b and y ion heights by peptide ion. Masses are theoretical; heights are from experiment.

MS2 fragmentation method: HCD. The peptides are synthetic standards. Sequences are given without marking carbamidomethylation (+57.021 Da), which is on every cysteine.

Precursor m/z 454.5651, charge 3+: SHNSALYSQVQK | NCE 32
147.113=19 y1
213.590=2 b4^2
225.098=55 b2
249.109=3 b5^2
251.653=1 y4^2
275.171=29 y2
295.169=2 y5^2
305.651=1 b6^2
339.141=20 b3
374.240=35 y3
376.701=4 y6^2
387.182=1 b7^2
426.173=42 b4
430.698=2 b8^2
497.210=98 b5
502.298=18 y4
589.330=100 y5
610.294=64 b6
752.394=57 y6
773.358=6 b7
860.390=1 b8
865.478=6 y7
988.448=1 b9

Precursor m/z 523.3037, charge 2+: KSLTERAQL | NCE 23
132.102=1 y1
216.134=12 b2
260.160=2 y2
329.218=7 b3
331.198=1 y3
393.727=1 b7^2
430.266=1 b4
457.756=39 b8^2
459.256=2 y8^2
487.299=8 y4
559.309=3 b5
616.341=10 y5
715.410=2 b6
717.389=24 y6
786.447=3 b7
830.473=33 y7
917.505=100 y8

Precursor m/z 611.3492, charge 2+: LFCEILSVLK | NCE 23
147.113=11 y1
260.197=8 y2
261.160=71 b2
359.265=4 y3
421.190=22 b3
446.297=26 y4
481.273=66 y8^2
550.233=6 b4
554.807=45 y9^2
559.381=15 y5
663.317=9 b5
672.465=16 y6
776.401=16 b6
801.508=25 y7
961.539=100 y8
1108.607=7 y9

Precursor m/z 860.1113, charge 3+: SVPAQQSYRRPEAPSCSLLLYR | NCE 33
175.119=100 y1
187.108=25 b2
338.182=9 y2
554.795=19 y9^2
587.310=34 b10^2
700.357=54 b12^2
735.876=19 b13^2
781.411=15 y13^2
784.402=23 b14^2
861.410=37 b8
951.450=16 b17^2
984.510=16 y16^2
1007.992=31 b18^2
1011.529=12 y8
1064.534=38 b19^2
1108.582=44 y9
1112.568=11 y18^2
1121.076=25 b20^2
1179.619=44 y10
1196.613=36 y20^2
1202.608=22 b21^2
1405.714=31 y12

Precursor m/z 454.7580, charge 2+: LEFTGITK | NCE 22
147.113=7 y1
243.134=65 b2
248.160=4 y2
333.695=1 y6^2
390.202=4 b3
418.266=6 y4
519.314=11 y5
666.382=100 y6
795.425=24 y7

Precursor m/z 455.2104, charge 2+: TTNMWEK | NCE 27
147.113=12 y1
203.103=31 b2
276.155=11 y2
317.146=4 b3
354.163=1 y5^2
404.687=4 y6^2
448.186=2 b4
462.235=23 y3
593.275=20 y4
634.265=1 b5
707.318=100 y5
763.308=1 b6
808.366=32 y6